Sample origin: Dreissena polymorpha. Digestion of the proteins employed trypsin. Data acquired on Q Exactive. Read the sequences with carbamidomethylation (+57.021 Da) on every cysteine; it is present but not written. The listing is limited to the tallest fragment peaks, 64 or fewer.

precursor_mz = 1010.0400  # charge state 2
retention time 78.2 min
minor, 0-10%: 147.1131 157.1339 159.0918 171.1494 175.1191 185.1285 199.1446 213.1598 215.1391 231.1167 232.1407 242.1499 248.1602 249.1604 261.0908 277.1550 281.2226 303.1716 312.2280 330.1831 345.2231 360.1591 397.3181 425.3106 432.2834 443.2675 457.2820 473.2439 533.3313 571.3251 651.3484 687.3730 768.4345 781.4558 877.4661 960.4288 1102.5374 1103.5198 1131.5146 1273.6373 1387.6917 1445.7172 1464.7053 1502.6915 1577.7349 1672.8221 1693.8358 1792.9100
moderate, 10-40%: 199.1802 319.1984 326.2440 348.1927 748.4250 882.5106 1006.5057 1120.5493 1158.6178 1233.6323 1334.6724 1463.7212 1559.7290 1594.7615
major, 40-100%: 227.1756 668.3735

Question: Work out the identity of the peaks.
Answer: y1 147.1131 | internal-VV-CO 171.1494 | internal-VV 199.1446 | a2 199.1802 | internal-LV 213.1598 | internal-TL 215.1391 | b2 227.1756 | internal-VM 231.1167 | y2 248.1602 | internal-ME 261.0908 | internal-LVV 312.2280 | y3 319.1984 | b3 326.2440 | internal-VVM 330.1831 | internal-VME 360.1591 | a4 397.3181 | b4 425.3106 | y4 432.2834 | internal-LVVM 443.2675 | y5 533.3313 | y7 748.4250 | b7-H2O 768.4345 | y8 877.4661 | y9 1006.5057 | y10-H2O 1102.5374 | y10-NH3 1103.5198 | y10 1120.5493 | y11 1233.6323 | y12 1334.6724 | y13-H2O 1445.7172 | y13 1463.7212 | y14-NH3 1577.7349 | y14 1594.7615 | y15 1693.8358 | y16 1792.9100

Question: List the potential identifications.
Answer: ILVVMETLNEESQTLATK
Reliability: 99%
Likely co-fragmented peptide: ALYLGDNDFETLPPEIGR [z=2] - y1 175.1191 | b2 185.1285 | y2 232.1407 | y3 345.2231 | b3 348.1927 | y6 668.3735 | y7 781.4558 | y8 882.5106 | y10 1158.6178 | y11 1273.6373 | y12 1387.6917 | y14 1559.7290 | y15 1672.8221